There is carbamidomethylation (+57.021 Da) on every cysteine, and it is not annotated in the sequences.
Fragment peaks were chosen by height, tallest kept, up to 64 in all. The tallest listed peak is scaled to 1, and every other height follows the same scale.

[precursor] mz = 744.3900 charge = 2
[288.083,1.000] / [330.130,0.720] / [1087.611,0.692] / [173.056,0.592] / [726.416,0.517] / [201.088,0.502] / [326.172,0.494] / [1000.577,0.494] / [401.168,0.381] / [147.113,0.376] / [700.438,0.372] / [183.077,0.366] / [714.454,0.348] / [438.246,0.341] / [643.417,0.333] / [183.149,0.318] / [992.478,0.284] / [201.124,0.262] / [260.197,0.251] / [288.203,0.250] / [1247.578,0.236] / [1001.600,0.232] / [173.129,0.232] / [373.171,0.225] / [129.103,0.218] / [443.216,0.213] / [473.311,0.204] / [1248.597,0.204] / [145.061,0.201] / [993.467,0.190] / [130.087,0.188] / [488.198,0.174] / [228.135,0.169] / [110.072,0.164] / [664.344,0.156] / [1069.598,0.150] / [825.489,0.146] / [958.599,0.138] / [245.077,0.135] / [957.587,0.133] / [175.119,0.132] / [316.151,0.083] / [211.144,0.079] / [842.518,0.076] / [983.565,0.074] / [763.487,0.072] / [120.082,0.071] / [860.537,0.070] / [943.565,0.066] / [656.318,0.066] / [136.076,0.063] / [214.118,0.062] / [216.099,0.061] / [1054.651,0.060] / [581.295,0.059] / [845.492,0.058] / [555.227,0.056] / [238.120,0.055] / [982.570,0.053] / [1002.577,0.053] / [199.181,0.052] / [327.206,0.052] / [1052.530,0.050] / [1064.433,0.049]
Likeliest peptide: (carb)-EDLSGTQAGLNVIK, probability 99%
Modifications: carbamylation on the N-terminus | Elemental formula: C62H106N18O24 | Explained intensity: 50% | Backbone bonds with an ion: 11 of 13 | Protein match: Cilia- and flagella-associated protein 298 (CFAP298, P57076) | Organism: Homo sapiens | Precursor neutral mass: 1486.765 Da
Peak identities: 147.113: y1, 260.197: y2, 473.311: y4, 643.417: y6, 714.454: y7, 842.518: y8, 943.565: y9, 1000.577: y10, 1087.611: y11, 173.056: b1, 288.083: b2, 401.168: b3, 488.198: b4, 129.103: y1-H2O, 130.087: y1-NH3, 825.489: y8-NH3, 982.570: y10-H2O, 983.565: y10-NH3, 1069.598: y11-H2O, 145.061: a1, 373.171: a3, 173.129: int(LS-CO), 201.124: int(LS), 214.118: int(NV), 228.135: int(LN), 316.151: int(DLS), 327.206: int(LNV)

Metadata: Species: Homo sapiens. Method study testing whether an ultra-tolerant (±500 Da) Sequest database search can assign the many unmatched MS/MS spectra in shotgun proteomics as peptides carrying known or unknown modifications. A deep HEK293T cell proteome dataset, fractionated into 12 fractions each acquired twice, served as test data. Experimental condition: strain: HEK293T; material: cells; method: Q Exactive, data-dependent MS/MS. For digestion, trypsin was used. Peptides were fragmented with HCD.